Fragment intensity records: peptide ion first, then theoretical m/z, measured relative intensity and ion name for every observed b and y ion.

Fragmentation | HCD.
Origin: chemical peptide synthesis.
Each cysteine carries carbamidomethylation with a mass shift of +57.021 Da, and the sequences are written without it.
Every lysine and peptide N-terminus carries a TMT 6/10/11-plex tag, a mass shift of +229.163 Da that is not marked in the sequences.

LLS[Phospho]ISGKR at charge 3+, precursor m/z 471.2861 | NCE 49
  175.119 [629] [y(1)]
  295.203 [50] [y(3)^2]
  338.719 [70] [y(4)^2]
  343.254 [999] [b(1)]
  395.261 [50] [y(5)^2]
  456.338 [360] [b(2)]
  589.398 [20] [y(3)]
  676.430 [50] [y(4)]

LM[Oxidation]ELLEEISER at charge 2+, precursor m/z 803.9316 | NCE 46
  175.119 [569] [y(1)]
  304.162 [70] [y(2)]
  343.254 [999] [b(1)]
  391.194 [120] [y(3)]
  490.290 [20] [b(2)]
  504.278 [230] [y(4)]
  619.332 [90] [b(3)]
  633.320 [170] [y(5)]
  732.416 [70] [b(4)]
  762.363 [60] [y(6)]
  845.500 [30] [b(5)]
  875.447 [80] [y(7)]
  974.543 [10] [b(6)]
  988.531 [110] [y(8)]
  1117.573 [70] [y(9)]

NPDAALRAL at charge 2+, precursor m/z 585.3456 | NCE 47
  132.102 [120] [y(1)]
  203.139 [90] [y(2)]
  344.213 [999] [b(1)]
  359.240 [160] [y(3)]
  441.266 [80] [b(2)]
  472.324 [50] [y(4)]
  543.361 [60] [y(5)]
  556.293 [609] [b(3)]
  614.398 [599] [y(6)]
  627.330 [480] [b(4)]
  698.367 [390] [b(5)]
  729.425 [50] [y(7)]
  811.451 [70] [b(6)]
  826.478 [130] [y(8)]

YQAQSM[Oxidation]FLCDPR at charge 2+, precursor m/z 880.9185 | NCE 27
  175.119 [20] [y(1)]
  272.172 [999] [y(2)]
  393.234 [20] [b(1)]
  521.292 [20] [b(2)]
  592.329 [10] [b(3)]
  720.388 [20] [b(4)]
  807.420 [10] [b(5)]
  1489.665 [150] [b(10)]

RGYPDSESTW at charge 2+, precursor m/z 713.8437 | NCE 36
  205.097 [390] [y(1)]
  306.145 [220] [y(2)]
  386.271 [110] [b(1)]
  409.722 [999] [b(5)^2]
  443.293 [50] [b(2)]
  453.238 [120] [b(6)^2]
  517.759 [370] [b(7)^2]
  606.356 [130] [b(3)]
  611.799 [80] [b(9)^2]
  703.409 [20] [b(4)]
  818.436 [380] [b(5)]
  821.331 [20] [y(7)]
  905.468 [80] [b(6)]
  1034.510 [170] [b(7)]
  1121.542 [90] [b(8)]
  1222.590 [30] [b(9)]

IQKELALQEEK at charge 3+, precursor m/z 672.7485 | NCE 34
  343.254 [190] [b(1)]
  376.276 [310] [y(1)]
  381.713 [20] [y(4)^2]
  414.789 [80] [b(3)^2]
  438.255 [10] [y(5)^2]
  471.313 [80] [b(2)]
  479.310 [569] [b(4)^2]
  505.318 [290] [y(2)]
  535.852 [599] [b(5)^2]
  571.371 [999] [b(6)^2]
  627.913 [509] [b(7)^2]
  634.361 [340] [y(3)]
  691.942 [350] [b(8)^2]
  756.464 [200] [b(9)^2]
  762.419 [310] [y(4)]
  773.466 [80] [y(9)^2]
  820.985 [130] [b(10)^2]
  837.496 [170] [y(10)^2]
  875.504 [200] [y(5)]
  946.541 [170] [y(6)]
  957.613 [50] [b(4)]
  1059.625 [70] [y(7)]
  1070.697 [40] [b(5)]
  1141.734 [60] [b(6)]
  1188.667 [20] [y(8)]
  1254.819 [20] [b(7)]

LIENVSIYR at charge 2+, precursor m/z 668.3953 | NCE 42
  175.119 [949] [y(1)]
  338.182 [240] [y(2)]
  343.254 [999] [b(1)]
  451.266 [110] [y(3)]
  456.338 [490] [b(2)]
  538.298 [220] [y(4)]
  585.381 [549] [b(3)]
  699.424 [929] [b(4)]
  751.410 [340] [y(6)]
  798.492 [300] [b(5)]
  880.452 [210] [y(7)]
  885.524 [440] [b(6)]
  993.536 [270] [y(8)]
  998.608 [70] [b(7)]

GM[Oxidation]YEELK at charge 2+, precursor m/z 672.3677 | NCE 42
  287.192 [539] [b(1)]
  376.276 [999] [y(1)]
  434.227 [60] [b(2)]
  489.360 [639] [y(2)]
  618.402 [400] [y(3)]
  726.333 [50] [b(4)]
  747.445 [220] [y(4)]
  855.376 [40] [b(5)]
  910.508 [160] [y(5)]
  968.460 [40] [b(6)]

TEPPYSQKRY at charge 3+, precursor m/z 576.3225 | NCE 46
  182.081 [10] [y(1)]
  331.218 [230] [b(1)]
  338.182 [40] [y(2)]
  455.769 [20] [y(5)^2]
  460.260 [999] [b(2)]
  557.313 [300] [b(3)]
  585.827 [120] [y(7)^2]
  634.353 [210] [y(8)^2]
  817.429 [50] [b(5)]
  823.499 [10] [y(4)]
  904.461 [20] [b(6)]
  910.531 [40] [y(5)]
  1032.520 [10] [b(7)]
  1073.594 [20] [y(6)]
  1170.647 [90] [y(7)]
  1267.700 [50] [y(8)]